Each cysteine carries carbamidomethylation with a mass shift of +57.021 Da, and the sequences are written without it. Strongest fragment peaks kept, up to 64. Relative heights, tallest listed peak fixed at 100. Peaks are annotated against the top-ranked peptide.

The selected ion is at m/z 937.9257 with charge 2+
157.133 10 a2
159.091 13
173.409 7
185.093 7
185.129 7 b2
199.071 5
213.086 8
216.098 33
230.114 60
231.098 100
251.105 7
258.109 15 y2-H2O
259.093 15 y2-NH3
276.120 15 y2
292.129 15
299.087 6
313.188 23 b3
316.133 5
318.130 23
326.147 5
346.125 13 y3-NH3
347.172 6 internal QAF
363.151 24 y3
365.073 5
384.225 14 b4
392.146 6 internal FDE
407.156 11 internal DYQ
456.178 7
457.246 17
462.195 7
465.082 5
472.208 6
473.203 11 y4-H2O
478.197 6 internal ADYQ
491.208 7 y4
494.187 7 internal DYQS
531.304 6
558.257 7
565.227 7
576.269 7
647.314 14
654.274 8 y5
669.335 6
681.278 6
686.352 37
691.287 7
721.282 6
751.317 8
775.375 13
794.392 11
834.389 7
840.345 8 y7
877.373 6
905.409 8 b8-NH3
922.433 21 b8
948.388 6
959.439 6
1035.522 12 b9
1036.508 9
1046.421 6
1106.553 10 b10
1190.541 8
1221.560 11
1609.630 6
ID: ALQAFDEFLADYQSQE (0.99)
Molecular formula: C84H119N19O30; Matched intensity: 32%; Bonds covered: 10 of 15; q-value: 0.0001; Protein: Carboxymuconolactone decarboxylase family protein (FEAC_01200, A0A0D8FXY3); Position in protein: 83-98; Residues the ladder does not order: A1-L2, F5-F8, Q15-E16

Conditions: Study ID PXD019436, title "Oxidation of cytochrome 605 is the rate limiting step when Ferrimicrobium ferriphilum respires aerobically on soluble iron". Organism: Ferrimicrobium acidiphilum DSM 19497. Conditions of this sample: strain: DSM 19497; material: cells. Proteolysis: trypsin. Recorded with HCD fragmentation (instrument: Orbitrap Fusion).